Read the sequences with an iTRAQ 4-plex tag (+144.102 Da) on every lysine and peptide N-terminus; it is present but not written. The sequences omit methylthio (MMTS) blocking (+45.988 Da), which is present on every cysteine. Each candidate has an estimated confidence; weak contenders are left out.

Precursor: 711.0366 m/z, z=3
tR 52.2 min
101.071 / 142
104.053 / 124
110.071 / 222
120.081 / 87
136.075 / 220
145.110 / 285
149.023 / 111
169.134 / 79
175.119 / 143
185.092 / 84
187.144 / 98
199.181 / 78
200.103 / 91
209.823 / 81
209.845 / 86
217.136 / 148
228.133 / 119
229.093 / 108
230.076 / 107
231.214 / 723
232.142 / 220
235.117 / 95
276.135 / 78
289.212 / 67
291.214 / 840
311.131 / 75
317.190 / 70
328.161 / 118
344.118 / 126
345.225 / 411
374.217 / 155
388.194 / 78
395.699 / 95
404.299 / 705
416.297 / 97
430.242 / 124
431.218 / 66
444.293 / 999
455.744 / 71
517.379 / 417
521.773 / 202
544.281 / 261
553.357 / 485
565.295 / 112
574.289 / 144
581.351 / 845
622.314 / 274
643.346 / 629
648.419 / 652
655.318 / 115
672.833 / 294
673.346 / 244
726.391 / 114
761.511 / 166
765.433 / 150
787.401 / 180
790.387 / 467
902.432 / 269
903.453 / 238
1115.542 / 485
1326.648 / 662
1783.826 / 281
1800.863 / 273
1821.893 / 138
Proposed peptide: IGDNVM(ox)IINVDNVQEAAR (confident)
PTMs: oxidation on M6 | Molecular formula: C86[13C]3H151N26[15N]O31S | Theoretical neutral mass: 2130.0861 Da | Explained intensity: 22% | Cleavages seen: 10 of 17 | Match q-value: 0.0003
Peak assignments:
b5 643.346
y10 1115.542
b6 790.387
cleaved tag 145.110
y8 902.432
b4 544.281
y7 787.401
y5 574.289
y1 175.119
imm. Q 101.071
imm. M 104.053
b3 430.242
b6-CH4SO 726.391
y3 317.190

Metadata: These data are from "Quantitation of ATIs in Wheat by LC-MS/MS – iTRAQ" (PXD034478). Species listed for the study: Triticum aestivum and Triticum turgidum subsp. durum. Conditions of this sample: material: wholemeal flour (grain); extract: total extractable protein (50% 1-propanol, Tris-HCl, DTT), tryptic peptides; itraq mix: control cultivar (114, 116) and ATI-silenced line (115, 117). Digestion protease: trypsin. Analysis was carried out on Q Exactive HF.